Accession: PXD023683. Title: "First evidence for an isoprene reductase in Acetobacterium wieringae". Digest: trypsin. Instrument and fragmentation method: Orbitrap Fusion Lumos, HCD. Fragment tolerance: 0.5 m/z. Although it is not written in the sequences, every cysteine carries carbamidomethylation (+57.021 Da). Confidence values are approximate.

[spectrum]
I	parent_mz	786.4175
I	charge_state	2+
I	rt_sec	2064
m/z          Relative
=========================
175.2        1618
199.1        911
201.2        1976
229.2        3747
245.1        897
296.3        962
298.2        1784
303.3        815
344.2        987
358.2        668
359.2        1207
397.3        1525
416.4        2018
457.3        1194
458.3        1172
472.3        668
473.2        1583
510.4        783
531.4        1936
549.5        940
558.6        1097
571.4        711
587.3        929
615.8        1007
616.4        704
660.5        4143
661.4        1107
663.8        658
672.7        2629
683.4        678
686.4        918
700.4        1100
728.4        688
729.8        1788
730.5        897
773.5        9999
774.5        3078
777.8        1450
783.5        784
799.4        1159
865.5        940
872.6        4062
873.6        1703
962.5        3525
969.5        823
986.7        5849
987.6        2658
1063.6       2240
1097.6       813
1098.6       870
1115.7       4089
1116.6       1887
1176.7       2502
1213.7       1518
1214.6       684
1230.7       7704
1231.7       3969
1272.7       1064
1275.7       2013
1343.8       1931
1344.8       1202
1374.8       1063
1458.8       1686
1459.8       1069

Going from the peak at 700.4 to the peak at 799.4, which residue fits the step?
Gap: 99.0 | Match: valine (V) | Residue mass: 99.1

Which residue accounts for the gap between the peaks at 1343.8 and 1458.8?
A gap of 115.0 fits aspartate (D), residue mass 115.0.

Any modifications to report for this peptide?
No reportable modification.

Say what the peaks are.
175.2 = y1; 303.3 = y2; 416.4 = y3; 531.4 = y4; 660.5 = y5; 773.5 = y6; 872.6 = y7; 986.7 = y8; 1115.7 = y9; 558.6 = y9²⁺; 1230.7 = y10; 615.8 = y10²⁺; 1343.8 = y11; 672.7 = y11²⁺; 1458.8 = y12; 229.2 = b2; 457.3 = b4; 700.4 = b6; 799.4 = b7; 969.5 = y8-NH3; 1097.6 = y9-H2O; 1098.6 = y9-NH3; 549.5 = y9-H2O²⁺; 1213.7 = y10-NH3; 683.4 = b6-NH3; 201.2 = a2; 777.8 = precursor-H2O²⁺; 661.4 = y5 iso1; 774.5 = y6 iso1; 873.6 = y7 iso1; 987.6 = y8 iso1; 1116.6 = y9 iso1; 1214.6 = y10-NH3 iso1; 1231.7 = y10 iso1; 1344.8 = y11 iso1; 1459.8 = y12 iso1

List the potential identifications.
IDIDENVIEDIKR
Estimated probability: 99%
Other candidates: nothing close

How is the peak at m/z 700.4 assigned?
It is b6 at m/z 700.4: the first 6 residues (IDIDEN), charge 1+.

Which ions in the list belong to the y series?
y1, y2, y3, y4, y5, y6, y7, y8, y9, y10, y11 and y12.

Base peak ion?
m/z 773.5 corresponds to y6, i.e. the last 6 residues (IEDIKR), charge 1+.